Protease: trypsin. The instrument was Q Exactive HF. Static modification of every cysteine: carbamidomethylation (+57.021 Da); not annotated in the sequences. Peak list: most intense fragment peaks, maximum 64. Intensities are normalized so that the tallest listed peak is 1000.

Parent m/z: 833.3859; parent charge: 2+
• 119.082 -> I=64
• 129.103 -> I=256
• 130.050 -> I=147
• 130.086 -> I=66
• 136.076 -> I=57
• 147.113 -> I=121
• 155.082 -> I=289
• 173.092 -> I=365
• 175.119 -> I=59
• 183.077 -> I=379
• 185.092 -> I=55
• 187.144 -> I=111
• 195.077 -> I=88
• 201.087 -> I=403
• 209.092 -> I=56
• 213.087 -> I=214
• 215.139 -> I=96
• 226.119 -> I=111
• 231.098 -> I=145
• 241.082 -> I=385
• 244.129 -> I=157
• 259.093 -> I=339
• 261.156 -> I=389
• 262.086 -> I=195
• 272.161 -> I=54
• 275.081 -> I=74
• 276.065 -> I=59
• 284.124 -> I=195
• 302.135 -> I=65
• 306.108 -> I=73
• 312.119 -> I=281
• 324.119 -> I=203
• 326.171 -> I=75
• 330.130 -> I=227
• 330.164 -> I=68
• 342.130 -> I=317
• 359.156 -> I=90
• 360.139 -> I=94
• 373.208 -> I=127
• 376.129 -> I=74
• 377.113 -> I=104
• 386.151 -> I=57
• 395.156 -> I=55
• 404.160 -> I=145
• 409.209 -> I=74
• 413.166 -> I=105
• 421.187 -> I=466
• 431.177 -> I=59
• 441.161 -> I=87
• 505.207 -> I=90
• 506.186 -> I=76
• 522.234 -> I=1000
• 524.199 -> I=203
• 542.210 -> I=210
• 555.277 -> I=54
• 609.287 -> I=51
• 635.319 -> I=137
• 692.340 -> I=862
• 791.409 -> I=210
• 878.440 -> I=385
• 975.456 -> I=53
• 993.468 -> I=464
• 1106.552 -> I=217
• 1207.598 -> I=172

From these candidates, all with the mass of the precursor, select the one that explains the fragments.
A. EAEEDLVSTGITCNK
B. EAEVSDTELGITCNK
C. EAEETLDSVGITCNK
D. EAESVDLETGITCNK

C, that is, EAEETLDSVGITCNK. Match counts for b and y ions: 9 for A, 8 for B, 13 for C and 8 for D.

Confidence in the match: almost certain
Ions assigned: 129.10 [y1-H2O] | 130.09 [y1-NH3] | 147.11 [y1] | 173.09 [a2] | 183.08 [b2-H2O] | 187.14 [TL-CO internal] | 201.09 [b2] | 213.09 [ET-H2O internal] | 215.14 [TL internal] | 231.10 [ET internal] | 241.08 [EE-H2O internal] | 244.13 [y2-NH3] | 259.09 [EE internal] | 261.16 [y2] | 262.09 [TC internal] | 272.16 [GIT internal] | 275.08 [CN internal] | 302.14 [a3] | 312.12 [b3-H2O] | 330.13 [b3] | 330.16 [TLD internal] | 342.13 [EET-H2O internal] | 359.16 [DSVG internal] | 360.14 [EET internal] | 376.13 [TCN internal] | 404.16 [y3-NH3] | 421.19 [y3] | 431.18 [AEET internal] | 441.16 [b4-H2O] | 505.21 [y4-NH3] | 522.23 [y4] | 542.21 [b5-H2O] | 635.32 [y5] | 692.34 [y6] | 791.41 [y7] | 878.44 [y8] | 975.46 [y9-H2O] | 993.47 [y9] | 1106.55 [y10] | 1207.60 [y11]